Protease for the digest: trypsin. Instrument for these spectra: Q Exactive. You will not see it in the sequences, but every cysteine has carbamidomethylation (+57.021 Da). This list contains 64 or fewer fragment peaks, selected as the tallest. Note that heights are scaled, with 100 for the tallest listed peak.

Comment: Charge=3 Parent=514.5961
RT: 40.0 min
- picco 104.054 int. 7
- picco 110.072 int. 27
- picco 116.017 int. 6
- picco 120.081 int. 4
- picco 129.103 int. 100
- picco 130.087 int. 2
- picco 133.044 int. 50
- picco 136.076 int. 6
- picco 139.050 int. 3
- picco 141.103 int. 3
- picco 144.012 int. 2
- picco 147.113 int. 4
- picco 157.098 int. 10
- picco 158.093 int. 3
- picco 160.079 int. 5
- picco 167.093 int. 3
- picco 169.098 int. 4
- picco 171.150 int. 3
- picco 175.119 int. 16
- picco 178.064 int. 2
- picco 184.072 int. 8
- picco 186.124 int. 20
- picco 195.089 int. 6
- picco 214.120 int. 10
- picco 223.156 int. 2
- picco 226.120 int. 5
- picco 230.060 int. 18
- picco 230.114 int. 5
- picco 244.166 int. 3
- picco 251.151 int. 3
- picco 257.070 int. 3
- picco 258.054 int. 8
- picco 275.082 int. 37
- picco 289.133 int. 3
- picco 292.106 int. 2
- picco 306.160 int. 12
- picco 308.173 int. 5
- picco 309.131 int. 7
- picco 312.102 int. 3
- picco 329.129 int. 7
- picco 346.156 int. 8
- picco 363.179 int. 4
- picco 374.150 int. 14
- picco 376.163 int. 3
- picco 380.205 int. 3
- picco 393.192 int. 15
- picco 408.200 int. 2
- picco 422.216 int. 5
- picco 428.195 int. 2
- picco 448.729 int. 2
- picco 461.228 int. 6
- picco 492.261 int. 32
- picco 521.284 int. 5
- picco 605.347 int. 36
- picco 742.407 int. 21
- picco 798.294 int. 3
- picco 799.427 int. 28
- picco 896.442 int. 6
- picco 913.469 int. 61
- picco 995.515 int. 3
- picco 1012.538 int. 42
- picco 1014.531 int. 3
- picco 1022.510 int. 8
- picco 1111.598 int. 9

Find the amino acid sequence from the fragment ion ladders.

Precursor at m/z 514.5961 and 3+, hence neutral mass 1540.766 Da.

Here is the y series, read from the C-terminus and starting from water plus a proton (19.018):
y1 175.119: +156.101 = R
y2 306.160: +131.041 = M
y3 393.192: +87.032 = S
y4 492.261: +99.069 = V
y5 605.347: +113.086 = L/I
y6 742.407: +137.060 = H
y7 799.427: +57.020 = G
y8 913.469: +114.042 = N
y9 1012.538: +99.069 = V
y10 1111.598: +99.060 = V
Taking the last y ion from MH+ leaves 430.18 = unidentified residues

Result: (430.18 Da)VVNGHLVSMR, incomplete where a mass is shown. Mass does not tell L from I, so L stands for either.

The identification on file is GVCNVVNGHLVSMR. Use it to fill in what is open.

430.18 = GVC[+57.0215]N (calculated 430.163)
Whole peptide: calculated 1540.760 Da, measured 1540.766.

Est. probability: 0.99
Explained peaks: 104.054 (immonium M), 110.072 (immonium H), 129.103 (a(2)), 133.044 (immonium C(cam)), 157.098 (b(2)), 158.093 (y(1)-NH3), 167.093 (internal-GH-CO), 175.119 (y(1)), 186.124 (internal-NV-CO), 195.089 (internal-GH), 214.120 (internal-NV), 223.156 (internal-HL-CO), 251.151 (internal-HL), 275.082 (internal-CN), 289.133 (a(3)), 306.160 (y(2)), 308.173 (internal-GHL), 309.131 (internal-NGH), 374.150 (internal-VCN), 376.163 (y(3)-NH3), 393.192 (y(3)), 408.200 (internal-VNGH), 422.216 (internal-NGHL), 448.729 (y(8)-NH3²⁺), 492.261 (y(4)), 605.347 (y(5)), 742.407 (y(6)), 799.427 (y(7)), 896.442 (y(8)-NH3), 913.469 (y(8)), 995.515 (y(9)-NH3), 1012.538 (y(9)), 1111.598 (y(10))